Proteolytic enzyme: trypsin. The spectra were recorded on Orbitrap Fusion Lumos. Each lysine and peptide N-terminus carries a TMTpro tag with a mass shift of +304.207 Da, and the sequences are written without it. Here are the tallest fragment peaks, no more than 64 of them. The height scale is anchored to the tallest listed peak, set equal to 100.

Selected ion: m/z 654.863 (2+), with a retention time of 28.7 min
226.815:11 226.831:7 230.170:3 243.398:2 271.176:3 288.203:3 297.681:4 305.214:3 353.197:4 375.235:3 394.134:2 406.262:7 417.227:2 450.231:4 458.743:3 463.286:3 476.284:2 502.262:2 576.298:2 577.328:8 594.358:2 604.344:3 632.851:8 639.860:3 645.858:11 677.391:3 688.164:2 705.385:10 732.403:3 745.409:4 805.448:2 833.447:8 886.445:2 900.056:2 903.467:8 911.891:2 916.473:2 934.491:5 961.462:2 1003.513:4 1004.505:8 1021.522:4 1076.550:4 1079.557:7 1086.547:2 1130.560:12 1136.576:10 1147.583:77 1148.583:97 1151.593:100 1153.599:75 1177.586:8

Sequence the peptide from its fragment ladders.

The 2+ precursor ion, m/z 654.863, has neutral mass 1307.711 Da.

y series from the C-terminal end, starting value H2O + H+ (19.018):
y2 288.203: +269.185 = a gap that fits L/I + R (order open)
y3 375.235: +87.032 = S
y4 476.284: +101.049 = T
y5 604.344: +128.060 = Q
y6 732.403: +128.059 = Q
y8 903.467: +171.064 = a gap that fits G + N (order open)
Delta mass, final y ion to intact peptide (MH+): 405.25 = T with the terminal +304.21

The b-ion series, read from the N-terminus, with a start of 1.007 (one proton):
b1 406.262: +405.255 = T with the terminal +304.21
b2 463.286: +57.024 = G
b3 577.328: +114.042 = N
b4 705.385: +128.057 = Q
b5 833.447: +128.062 = Q
b6 934.491: +101.044 = T
b7 1021.522: +87.031 = S
Last b -> MH+ - H2O (whole peptide): 269.19 = a gap that fits L/I + R (order open)

Result: TGNQQTS<gap 269.185>, incomplete where a mass is shown.

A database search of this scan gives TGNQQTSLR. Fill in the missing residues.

269.185 Da is LR, whose residues add up to 269.185.
The whole peptide comes to 1307.712 Da, against 1307.711 measured.

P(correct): 99%
Peak assignments:
m/z 645.86: parent-18^2+
m/z 705.39: b4
m/z 903.47: y8
m/z 577.33: b3
m/z 1004.51: b7-17
m/z 833.45: b5
m/z 406.26: b1
m/z 934.49: b6
m/z 1021.52: b7
m/z 1003.51: b7-18
m/z 604.34: y5
m/z 375.24: y3
m/z 305.21: cleaved tag
m/z 288.20: y2
m/z 463.29: b2
m/z 732.40: y6
m/z 677.39: a4
m/z 271.18: y2-17
m/z 476.28: y4
m/z 805.45: a5
m/z 886.45: y8-17
m/z 916.47: b6-18